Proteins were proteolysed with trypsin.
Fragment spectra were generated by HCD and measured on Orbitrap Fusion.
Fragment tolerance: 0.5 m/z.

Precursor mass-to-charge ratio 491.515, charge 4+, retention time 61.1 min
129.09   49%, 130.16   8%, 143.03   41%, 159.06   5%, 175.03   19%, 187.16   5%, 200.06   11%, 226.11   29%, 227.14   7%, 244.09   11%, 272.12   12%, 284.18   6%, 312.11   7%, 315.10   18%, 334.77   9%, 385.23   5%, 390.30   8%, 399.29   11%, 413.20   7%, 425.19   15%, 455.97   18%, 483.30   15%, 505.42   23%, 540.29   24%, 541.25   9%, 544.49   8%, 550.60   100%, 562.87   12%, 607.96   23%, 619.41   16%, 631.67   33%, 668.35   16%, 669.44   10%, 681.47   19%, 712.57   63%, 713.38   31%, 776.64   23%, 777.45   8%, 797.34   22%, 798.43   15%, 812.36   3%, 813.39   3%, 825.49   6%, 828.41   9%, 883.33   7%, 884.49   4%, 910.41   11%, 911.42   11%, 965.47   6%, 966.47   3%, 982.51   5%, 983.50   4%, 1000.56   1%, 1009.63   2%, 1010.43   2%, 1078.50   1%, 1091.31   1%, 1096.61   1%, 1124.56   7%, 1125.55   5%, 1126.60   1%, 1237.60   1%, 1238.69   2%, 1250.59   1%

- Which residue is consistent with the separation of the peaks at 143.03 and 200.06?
  The difference is 57.03, which corresponds to glycine (G), residue mass 57.02.

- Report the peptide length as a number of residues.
  Peptide length = 17 residues.

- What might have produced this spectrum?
  AAGDPKWLDVIEKDLHR [99%]

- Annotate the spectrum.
  b2+ 143.03, imm(W) 159.06, y1+ 175.03, b3+ 200.06, y2+ 312.11, b4+ 315.10, y5++ 334.77, y6++ 399.29, y10+++ 413.20, y3+ 425.19, y7++ 455.97, y8++ 505.42, y4+ 540.29, y4+ isotope 541.25, y13+++ 550.60, y9++ 562.87, y15+++ 607.96, y10++ 619.41, y16+++ 631.67, y5+ 668.35, y11++ or b13++ 712.57, y12++ 776.64, y6+ 797.34, y7+ 910.41, y8+ 1009.63, y9+ 1124.56, y9+ isotope 1125.55, y10+ 1237.60